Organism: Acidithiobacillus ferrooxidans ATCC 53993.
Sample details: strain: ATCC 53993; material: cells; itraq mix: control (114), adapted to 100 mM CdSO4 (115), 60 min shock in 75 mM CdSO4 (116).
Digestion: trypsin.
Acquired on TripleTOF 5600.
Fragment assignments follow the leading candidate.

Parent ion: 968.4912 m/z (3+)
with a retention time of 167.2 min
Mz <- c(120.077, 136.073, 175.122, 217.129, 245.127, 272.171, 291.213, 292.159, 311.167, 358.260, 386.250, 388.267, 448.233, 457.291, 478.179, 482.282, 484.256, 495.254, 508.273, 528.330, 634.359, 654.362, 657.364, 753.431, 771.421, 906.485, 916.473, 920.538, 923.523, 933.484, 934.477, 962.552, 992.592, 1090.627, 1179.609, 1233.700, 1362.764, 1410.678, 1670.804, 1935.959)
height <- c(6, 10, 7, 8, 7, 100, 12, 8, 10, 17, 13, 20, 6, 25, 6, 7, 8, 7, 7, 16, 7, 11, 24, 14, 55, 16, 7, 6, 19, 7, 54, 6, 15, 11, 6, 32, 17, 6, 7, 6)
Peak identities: y1 = 175.122 | y2 = 272.171 | y4 = 484.256 | y5++ = 292.159 | y6 = 654.362 | y7 = 753.431 | y9 = 923.523 | y12 = 1233.700 | y13 = 1362.764 | b3 = 386.250 | b4 = 457.291 | b5 = 528.330 | b6 = 657.364 | b7 = 771.421 | b8 = 934.477 | b8-H2O = 916.473 | a3 = 358.260 | a8 = 906.485 | internal-PF = 245.127 | immonium Y = 136.073
Best match: (+144.10)-AGIAAENYPFC(+45.99)TIEPNVGLVAVPDPR
Match confidence: 0.99
Theoretical neutral mass: 2902.4479 Da
Precursor error: +1.3 ppm
Explained intensity: 73%
Cleavages seen: 15 of 25
Observed mass: 2902.452 Da
Order taken from the database: A1-I3, P9-I13, P15-V17, G18-L19, P23-D24